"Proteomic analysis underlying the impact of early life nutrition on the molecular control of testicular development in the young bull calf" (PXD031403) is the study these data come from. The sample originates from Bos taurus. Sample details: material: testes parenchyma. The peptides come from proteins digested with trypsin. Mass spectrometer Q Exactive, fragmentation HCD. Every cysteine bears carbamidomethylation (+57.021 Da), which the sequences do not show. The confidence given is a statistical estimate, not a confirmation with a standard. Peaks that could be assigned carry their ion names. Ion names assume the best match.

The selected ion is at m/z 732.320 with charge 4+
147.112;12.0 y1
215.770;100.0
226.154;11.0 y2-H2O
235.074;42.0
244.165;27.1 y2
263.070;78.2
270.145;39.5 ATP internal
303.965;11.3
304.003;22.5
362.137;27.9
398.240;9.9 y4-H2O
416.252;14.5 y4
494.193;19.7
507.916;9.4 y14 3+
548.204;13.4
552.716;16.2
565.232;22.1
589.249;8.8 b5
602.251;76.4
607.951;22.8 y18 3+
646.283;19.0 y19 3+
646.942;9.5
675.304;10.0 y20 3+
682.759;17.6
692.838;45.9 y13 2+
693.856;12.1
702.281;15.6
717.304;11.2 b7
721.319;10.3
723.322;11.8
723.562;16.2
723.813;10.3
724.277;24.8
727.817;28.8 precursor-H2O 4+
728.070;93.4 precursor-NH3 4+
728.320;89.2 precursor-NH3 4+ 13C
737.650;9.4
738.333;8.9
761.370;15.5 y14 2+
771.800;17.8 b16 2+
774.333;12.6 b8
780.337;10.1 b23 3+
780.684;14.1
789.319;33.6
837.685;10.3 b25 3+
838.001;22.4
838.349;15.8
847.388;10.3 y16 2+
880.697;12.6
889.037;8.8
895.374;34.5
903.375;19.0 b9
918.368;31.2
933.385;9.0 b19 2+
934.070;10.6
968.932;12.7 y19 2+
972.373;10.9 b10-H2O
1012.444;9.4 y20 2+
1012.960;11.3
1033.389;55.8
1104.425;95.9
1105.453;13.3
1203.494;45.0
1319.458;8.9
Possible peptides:
* KDESEGAGESDGAGDHPEPSRETGDATPK: very high
Elemental formula: C116H180N36O53 | Calculated monoisotopic mass: 2925.2496 Da | Share of listed intensity explained: 37% | Backbone bonds with an ion: 14 of 28 | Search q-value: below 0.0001 | Protein: A-kinase anchoring protein 12 (AKAP12, A0A3Q1MSB2) | Taxon: Bos taurus | Order taken from the database: K1-E5, G6-A7, G12-A13, G14-D15, P17-P19, S20-T23, G24-D25, A26-T27